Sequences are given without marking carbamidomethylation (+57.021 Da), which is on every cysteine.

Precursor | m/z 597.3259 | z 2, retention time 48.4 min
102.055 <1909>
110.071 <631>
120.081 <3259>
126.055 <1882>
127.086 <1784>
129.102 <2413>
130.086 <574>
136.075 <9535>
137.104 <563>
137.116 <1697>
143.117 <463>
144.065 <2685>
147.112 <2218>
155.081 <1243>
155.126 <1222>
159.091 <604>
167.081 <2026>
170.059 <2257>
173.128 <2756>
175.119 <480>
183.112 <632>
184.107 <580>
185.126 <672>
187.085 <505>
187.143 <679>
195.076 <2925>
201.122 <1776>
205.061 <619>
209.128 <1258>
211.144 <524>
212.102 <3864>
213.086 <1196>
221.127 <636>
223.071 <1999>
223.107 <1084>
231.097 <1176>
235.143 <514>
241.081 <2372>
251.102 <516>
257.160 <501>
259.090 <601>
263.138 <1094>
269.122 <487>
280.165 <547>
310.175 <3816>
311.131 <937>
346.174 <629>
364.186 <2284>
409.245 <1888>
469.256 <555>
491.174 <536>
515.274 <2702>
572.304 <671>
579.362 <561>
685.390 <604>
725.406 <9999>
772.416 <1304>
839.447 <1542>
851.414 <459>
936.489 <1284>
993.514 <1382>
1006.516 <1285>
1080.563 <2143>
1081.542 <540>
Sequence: ISGPNPLSCLK[+8.0142]
Confidence: 99%
Alternatives: -
PTMs: a heavy SILAC label on K11 | Precursor error: +0.6 ppm | From protein: rRNA-processing protein UTP23 homolog (UTP23, Q9BRU9) | Species: Homo sapiens
Ions assigned: y6 725.406; a2 173.128; y4 515.274; y10 1080.563; b2 201.122; y1-H2O 137.116; y7 839.447; y9 993.514; y8 936.489; y1 155.126; b2-H2O 183.112; internal-GPN 269.122

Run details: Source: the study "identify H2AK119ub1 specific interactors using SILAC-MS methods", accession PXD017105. The sample was prepared from Homo sapiens. The sample: strain: HEK293T; material: nuclear extract pull-down; extract: mononucleosome pull-down, in-gel digest; bait: H2AK119ub1 mononucleosome and unmodified H2A mononucleosome mixed. Protein digestion was performed with trypsin. Acquired on Q Exactive with HCD.